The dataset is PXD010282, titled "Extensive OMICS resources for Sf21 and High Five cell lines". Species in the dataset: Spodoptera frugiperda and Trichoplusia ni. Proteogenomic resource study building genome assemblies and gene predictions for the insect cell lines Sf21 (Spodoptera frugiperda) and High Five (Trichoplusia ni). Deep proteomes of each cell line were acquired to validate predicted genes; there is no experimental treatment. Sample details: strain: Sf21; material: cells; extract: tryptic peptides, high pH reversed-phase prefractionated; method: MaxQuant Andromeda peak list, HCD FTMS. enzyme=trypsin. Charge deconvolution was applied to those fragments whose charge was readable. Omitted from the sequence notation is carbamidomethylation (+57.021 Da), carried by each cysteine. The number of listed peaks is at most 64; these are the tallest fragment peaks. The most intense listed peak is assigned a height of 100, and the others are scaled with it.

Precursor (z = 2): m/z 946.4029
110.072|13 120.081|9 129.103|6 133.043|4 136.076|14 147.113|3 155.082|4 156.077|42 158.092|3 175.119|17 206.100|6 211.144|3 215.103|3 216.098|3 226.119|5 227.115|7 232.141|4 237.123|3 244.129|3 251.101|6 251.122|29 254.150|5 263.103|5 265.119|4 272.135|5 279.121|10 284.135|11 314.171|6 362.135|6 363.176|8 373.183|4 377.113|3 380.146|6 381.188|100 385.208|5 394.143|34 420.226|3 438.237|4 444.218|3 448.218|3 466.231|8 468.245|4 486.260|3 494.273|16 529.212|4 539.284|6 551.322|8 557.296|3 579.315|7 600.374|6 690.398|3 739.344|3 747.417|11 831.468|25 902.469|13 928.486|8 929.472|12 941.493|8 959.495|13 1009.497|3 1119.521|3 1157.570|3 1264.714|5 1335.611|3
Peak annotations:
110.07: immonium H
120.08: immonium F
133.04: immonium C(cam)
136.08: immonium Y
155.08: internal GP
156.08: y(1)
211.14: internal LP
226.12: internal PGA
227.12: y(2)
237.12: internal YT-CO
251.12: a(2)
254.15: internal GPV
263.10: internal FD
265.12: internal YT
279.12: b(2)
284.14: y(3)
362.14: internal DYT-H2O
363.18: y(4)-H2O
377.11: internal TDC
380.15: internal DYT
381.19: y(4)
394.14: b(3)
466.23: internal PDGPV
494.27: y(5)
579.32: internal PDGPVL
690.40: y(7)
747.42: y(8)
941.49: y(10)-H2O
959.50: y(10)
1119.52: y(11)
1335.61: y(13)
Match: MFDYTDCPDGPVLPGAH [high, 99%]
Elemental formula: C83H118N20O27S2; Precursor error: -0.2 ppm; Cleavages seen: 12 of 16; Specificity: one end was not made by the enzyme; Residues the ladder does not order: M1-F2, T5-D6, P8-D9, P11-V12